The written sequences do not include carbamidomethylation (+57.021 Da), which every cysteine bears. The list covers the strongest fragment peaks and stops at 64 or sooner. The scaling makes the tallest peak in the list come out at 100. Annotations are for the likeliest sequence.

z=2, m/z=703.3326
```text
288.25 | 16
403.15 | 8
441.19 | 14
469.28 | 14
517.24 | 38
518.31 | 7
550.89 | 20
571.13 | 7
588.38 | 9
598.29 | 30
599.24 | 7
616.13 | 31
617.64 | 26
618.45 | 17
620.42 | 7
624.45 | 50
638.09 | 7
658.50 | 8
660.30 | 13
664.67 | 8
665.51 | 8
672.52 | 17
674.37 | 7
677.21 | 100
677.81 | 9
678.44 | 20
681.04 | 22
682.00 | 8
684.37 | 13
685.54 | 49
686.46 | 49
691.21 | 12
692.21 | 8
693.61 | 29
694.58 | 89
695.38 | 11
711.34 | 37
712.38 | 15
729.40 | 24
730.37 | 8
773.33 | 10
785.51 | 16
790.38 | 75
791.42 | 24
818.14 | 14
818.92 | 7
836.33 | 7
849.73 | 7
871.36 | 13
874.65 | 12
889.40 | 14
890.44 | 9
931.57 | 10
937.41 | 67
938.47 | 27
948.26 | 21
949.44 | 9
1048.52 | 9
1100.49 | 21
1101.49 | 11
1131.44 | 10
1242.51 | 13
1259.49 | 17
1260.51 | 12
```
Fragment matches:
  403.15 y3
  517.24 y4
  677.21 y5
  790.38 y6
  937.41 y7
  1100.49 y8
  550.89 y8²⁺
  624.45 y9²⁺
  616.13 b5
  729.40 b6
  889.40 b7
  1131.44 b9
  1259.49 b10
  773.33 y6-NH3
  598.29 b5-H2O
  711.34 b6-H2O
  871.36 b7-H2O
  1242.51 b10-NH3
  441.19 a4
  469.28 b4 or y7²⁺
  694.58 parent-H2O²⁺
  518.31 y4 iso1
  712.38 b6-H2O iso1
  730.37 b6 iso1
  791.42 y6 iso1
  890.44 b7 iso1
  938.47 y7 iso1
  1101.49 y8 iso1
  1260.51 b10 iso1
Best hit: GTFYFLCNQQK - 0.99
Modified residues: only the fixed ones | Theoretical neutral mass: 1404.6496 Da | Share of listed intensity explained: 62% | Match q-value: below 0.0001 | Residues whose order the peaks leave open: G1-T2

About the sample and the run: The sample material stems from Magallana gigas. Experimental condition: material: gill mitochondria; extract: phosphoprotein-enriched mitochondrial proteins. Protease used: trypsin. Dissociation method: CID. The fragment scans are low resolution (about ±0.5 m/z).